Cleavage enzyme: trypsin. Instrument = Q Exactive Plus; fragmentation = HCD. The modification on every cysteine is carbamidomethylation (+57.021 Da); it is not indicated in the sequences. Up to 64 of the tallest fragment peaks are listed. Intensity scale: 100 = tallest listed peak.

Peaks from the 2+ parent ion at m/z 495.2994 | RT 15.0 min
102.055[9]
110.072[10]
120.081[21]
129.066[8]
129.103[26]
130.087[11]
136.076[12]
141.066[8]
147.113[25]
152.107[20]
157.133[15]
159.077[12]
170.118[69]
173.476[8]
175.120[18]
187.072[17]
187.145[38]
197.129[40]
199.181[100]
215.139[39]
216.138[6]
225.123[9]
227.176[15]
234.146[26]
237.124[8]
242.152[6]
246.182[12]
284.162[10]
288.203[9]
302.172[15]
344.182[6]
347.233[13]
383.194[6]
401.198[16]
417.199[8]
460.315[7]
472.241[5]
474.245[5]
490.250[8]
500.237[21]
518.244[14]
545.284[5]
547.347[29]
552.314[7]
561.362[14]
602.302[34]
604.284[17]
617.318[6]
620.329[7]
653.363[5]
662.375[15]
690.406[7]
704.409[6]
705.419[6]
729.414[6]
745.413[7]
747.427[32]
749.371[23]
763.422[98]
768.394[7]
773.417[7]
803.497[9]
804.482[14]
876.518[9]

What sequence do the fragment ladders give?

Converting the precursor at m/z 495.2994 (2+) to neutral mass gives 988.584 Da.

y ions: C-terminus first, starting mass water plus a proton (19.018):
y1 147.113: +128.095 = K
y2 246.182: +99.069 = V
y? 460.315: +214.133 = tentatively L/I + T, order unknown
y? 547.347: +87.032 = S
y? 662.375: +115.028 = D
y? 763.422: +101.047 = T
From the end of the y ladder to the whole peptide (MH+): 226.17 = a mass that would fit L/I + L/I

Reading, N- to C-terminus: [226.17]TDS[214.133]VK (unresolved stretches are given as masses).

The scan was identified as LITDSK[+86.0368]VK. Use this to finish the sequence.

LI weighs 226.168, for the gap of 226.17.
K[+86.0368] weighs 214.132, for the gap of 214.133.
Peptide mass: 988.580 Da (calculated).

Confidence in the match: 0.90
Assignments:
ion	m/z
y1	147.113
y2	246.182
y3	460.315
y4	547.347
y5	662.375
y6	763.422
b2	227.176
y1-H2O	129.103
y1-NH3	130.087
y6-H2O	745.413
a2	199.181
internal DSK[+86.0368]	417.199
internal TDSK[+86.0368]	518.244